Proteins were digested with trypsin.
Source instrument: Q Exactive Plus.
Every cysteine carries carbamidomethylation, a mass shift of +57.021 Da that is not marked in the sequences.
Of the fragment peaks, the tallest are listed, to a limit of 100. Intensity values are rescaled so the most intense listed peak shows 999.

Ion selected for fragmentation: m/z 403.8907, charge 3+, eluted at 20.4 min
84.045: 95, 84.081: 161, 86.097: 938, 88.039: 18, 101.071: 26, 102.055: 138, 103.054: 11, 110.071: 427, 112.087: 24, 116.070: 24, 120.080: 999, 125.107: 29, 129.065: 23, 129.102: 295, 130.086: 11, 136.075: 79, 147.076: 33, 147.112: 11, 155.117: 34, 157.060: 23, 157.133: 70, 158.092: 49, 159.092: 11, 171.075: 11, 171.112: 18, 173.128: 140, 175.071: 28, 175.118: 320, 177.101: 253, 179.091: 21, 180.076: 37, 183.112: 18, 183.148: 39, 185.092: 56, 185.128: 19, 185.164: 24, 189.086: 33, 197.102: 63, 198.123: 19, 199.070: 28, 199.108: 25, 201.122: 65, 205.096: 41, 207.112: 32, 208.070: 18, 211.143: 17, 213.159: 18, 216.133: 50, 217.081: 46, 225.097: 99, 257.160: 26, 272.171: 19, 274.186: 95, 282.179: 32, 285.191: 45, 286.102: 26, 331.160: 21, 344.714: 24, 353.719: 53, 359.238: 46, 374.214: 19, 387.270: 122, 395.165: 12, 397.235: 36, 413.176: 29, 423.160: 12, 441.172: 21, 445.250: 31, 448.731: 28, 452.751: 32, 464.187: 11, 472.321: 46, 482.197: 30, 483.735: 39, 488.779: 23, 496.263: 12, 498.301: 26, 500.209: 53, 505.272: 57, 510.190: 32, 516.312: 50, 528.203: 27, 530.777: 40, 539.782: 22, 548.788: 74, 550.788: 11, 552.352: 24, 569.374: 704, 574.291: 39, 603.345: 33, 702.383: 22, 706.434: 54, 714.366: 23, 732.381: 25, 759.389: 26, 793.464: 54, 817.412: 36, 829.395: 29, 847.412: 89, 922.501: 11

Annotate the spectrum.
Imm-L/I 86.097
y(5) 569.374
Imm-H 110.071
y(1) 175.118
a(2) 173.128
Imm-E 102.055
internal SH 225.097
Imm-E-H2O 84.045
y(10)²⁺ 548.788
internal IA-CO 157.133
b(2) 201.122
internal SH-CO 197.102
y(9)²⁺ 505.272
y(6) 706.434
y(7) 793.464
y(6)²⁺ 353.719
y(1)-NH3 158.092
y(3) 359.238
internal SE 217.081
y(4) 472.321
y(5)²⁺ 285.191
internal PI-CO 183.148
y(7)²⁺ 397.235
internal SE-CO 189.086
internal SS-CO 147.076
internal PIA 282.179
y(8)-H2O²⁺ 452.751
internal SS 175.071
internal SE-H2O 199.070
Imm-R-NH3 112.087
y(5)-NH3 552.352
internal SS-H2O 157.060
y(10)-H2O²⁺ 539.782
internal SESH 441.172
internal IA 185.128
b(2)-H2O 183.112
internal PI 211.143
y(9)-H2O²⁺ 496.263
y(8) 922.501

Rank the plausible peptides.
LSSESHPIALR, 99%

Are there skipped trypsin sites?
No site was missed.

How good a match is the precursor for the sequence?
The m/z should be 403.8911 in theory, so the error is -0.9 ppm.